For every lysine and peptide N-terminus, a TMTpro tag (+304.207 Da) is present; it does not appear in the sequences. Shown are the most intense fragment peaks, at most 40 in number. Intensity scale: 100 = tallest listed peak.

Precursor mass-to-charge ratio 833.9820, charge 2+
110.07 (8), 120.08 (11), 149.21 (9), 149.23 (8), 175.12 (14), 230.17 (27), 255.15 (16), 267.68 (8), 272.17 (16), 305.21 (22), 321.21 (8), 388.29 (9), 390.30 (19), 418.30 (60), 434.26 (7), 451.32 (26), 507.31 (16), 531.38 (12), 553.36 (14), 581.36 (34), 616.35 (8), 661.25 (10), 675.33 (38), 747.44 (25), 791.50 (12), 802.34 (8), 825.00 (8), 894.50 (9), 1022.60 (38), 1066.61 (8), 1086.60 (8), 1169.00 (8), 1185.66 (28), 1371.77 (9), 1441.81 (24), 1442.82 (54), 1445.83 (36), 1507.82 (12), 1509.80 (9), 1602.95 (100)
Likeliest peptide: LYPILM(ox)SSGLPR
Certainty: 0.99
Alternative assignments: none in contention
PTMs: oxidation on M6
Molecular formula: C70[13C]7H128N16[15N]2O20S
Explained intensity: 36%
Cleavages seen: 6 of 11
Precursor neutral mass: 1665.949 Da
Order not fixed by the main ion series: P3-I4, L5-M6, S7-L10
Marked peaks:
175.12	y1
255.15	y2-NH3
272.17	y2
305.21	intact tag
390.30	a1
418.30	b1
553.36	a2
581.36	b2
616.35	y6
791.50	b4
1022.60	y10-CH4SO
1086.60	y10
1185.66	y11-CH4SO

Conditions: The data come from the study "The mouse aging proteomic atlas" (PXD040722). Taxon: Mus musculus. Peptides were generated by digestion with trypsin. Note that the instrument was Orbitrap Fusion Lumos.